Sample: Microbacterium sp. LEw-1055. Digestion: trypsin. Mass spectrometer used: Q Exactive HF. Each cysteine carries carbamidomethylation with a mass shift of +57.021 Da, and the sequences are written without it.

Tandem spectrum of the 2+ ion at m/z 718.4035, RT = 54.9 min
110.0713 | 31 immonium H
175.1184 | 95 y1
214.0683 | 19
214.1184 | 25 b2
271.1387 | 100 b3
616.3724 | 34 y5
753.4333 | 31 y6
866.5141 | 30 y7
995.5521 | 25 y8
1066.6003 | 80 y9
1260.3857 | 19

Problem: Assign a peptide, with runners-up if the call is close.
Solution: VNGVAELHSQLLR
Estimated confidence: 99%
Alternatives: none

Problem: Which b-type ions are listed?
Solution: b2 and b3.

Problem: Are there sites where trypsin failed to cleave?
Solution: Count: 0.